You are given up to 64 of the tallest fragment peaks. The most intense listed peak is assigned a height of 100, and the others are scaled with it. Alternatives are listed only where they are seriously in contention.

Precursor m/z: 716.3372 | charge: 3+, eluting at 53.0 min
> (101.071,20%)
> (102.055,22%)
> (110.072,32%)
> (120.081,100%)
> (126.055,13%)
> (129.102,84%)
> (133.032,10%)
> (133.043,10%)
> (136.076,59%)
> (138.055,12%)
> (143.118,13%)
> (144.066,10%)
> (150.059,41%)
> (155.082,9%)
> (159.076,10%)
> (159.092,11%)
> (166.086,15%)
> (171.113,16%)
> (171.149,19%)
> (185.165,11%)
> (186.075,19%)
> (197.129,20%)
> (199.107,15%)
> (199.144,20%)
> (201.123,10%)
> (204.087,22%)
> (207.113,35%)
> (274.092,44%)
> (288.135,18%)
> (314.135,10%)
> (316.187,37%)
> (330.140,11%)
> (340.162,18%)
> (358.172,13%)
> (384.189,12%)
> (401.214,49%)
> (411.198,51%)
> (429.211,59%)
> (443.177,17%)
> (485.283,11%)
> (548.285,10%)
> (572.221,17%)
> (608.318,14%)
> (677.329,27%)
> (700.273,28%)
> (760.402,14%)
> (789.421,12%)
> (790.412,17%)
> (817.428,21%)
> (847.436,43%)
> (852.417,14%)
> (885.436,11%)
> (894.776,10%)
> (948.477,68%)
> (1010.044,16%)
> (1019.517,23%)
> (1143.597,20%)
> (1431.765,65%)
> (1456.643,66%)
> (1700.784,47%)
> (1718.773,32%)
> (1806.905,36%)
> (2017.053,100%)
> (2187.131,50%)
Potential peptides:
1. ASGGGVPTDEEQATGLEREIM	99%
Calculated mass: 2145.9848 Da
Mass error: +2.3 ppm
Explained intensity: 35%
Bond coverage: 10 of 20
Residues the ladder does not order: A1-S2, P7-Q12, R18-I20
Fragment matches: {"imm Q": 101.07, "imm E": 102.06, "y1": 150.06, "b2": 159.08, "internal-PTD": 314.14, "b5": 330.14, "internal-QATG": 358.17, "a6": 401.21, "b6-H2O": 411.20, "b6": 429.21, "internal-PTDE": 443.18, "y4": 548.29, "internal-PTDEE": 572.22, "y5": 677.33, "internal-PTDEEQ": 700.27, "y6": 790.41, "y7": 847.44, "y8": 948.48, "y9": 1019.52, "y15-H2O": 1700.78, "y15": 1718.77}

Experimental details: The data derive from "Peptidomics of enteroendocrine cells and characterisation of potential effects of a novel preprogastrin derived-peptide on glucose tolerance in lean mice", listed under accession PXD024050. The analysed material came from Mus musculus. These peptides were analyzed without prior protease digestion. These spectra were measured on Q Exactive.